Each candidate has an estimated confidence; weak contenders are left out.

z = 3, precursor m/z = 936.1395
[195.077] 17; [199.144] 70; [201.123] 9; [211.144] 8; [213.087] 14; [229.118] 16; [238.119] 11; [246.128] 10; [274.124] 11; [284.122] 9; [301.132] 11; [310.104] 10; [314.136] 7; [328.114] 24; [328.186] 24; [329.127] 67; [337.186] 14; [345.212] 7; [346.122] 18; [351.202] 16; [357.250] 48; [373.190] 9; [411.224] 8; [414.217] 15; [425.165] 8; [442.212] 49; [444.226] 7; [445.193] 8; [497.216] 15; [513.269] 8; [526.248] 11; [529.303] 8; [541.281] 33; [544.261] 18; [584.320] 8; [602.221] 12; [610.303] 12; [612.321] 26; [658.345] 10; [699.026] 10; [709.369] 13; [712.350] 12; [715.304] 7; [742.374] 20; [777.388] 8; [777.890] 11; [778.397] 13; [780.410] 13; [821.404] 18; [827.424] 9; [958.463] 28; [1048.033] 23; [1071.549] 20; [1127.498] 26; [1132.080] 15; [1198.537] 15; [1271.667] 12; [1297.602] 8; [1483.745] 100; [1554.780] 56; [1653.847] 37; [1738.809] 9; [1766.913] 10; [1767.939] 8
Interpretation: VVETDPAPAC(+57.02)IVAPDTVIHYEGDPIK - firm
Mods: carbamidomethylation on C10 | Precursor error: +2.6 ppm | Share of listed intensity explained: 82% | Backbone bonds with an ion: 15 of 25 | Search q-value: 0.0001 | Protein's organism: Caenorhabditis elegans | Precursor neutral mass: 2805.397 Da | Stretches of unproven order: T4-D5, P6-A7, P8-C10, P14-D15, T16-V17, G22-D23, P24-K26
Interpreted peaks:
1483.745: y13
199.144: b2
329.127: int. PAC(+57.02)
1554.780: y14
442.212: int. PAC(+57.02)I
357.250: y3
1653.847: y15
541.281: int. PAC(+57.02)IV
958.463: y8
612.321: int. PAC(+57.02)IVA
328.186: b3
328.114: int. ETD-H2O
1048.033: y19 2+
742.374: y13 2+
1071.549: y9
346.122: int. ETD
544.261: b5
821.404: y7
229.118: int. VE
414.217: int. IHY
1132.080: y21 2+
497.216: int. PAPAC(+57.02)
213.087: int. DP
337.186: int. PAPA
778.397: y14 2+ 13C
610.303: int. PAPAC(+57.02)I
1271.667: y11
712.350: b7
274.124: int. C(+57.02)I
301.132: int. HY
526.248: b5-H2O
777.890: y14 2+
658.345: y6
1766.913: y16
246.128: int. C(+57.02)I-CO
284.122: int. DPA
201.123: int. TV
373.190: int. C(+57.02)IV
827.424: y15 2+
529.303: y5
411.224: b4-H2O
445.193: int. VETD
211.144: int. PI
314.136: int. TDP
444.226: int. AC(+57.02)IV

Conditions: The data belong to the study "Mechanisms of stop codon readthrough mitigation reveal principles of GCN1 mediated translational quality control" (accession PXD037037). Organisms in this study: Caenorhabditis elegans and Homo sapiens. Proteolytic enzyme: trypsin. The instrument in this experiment was Q Exactive HF; ions were fragmented by HCD.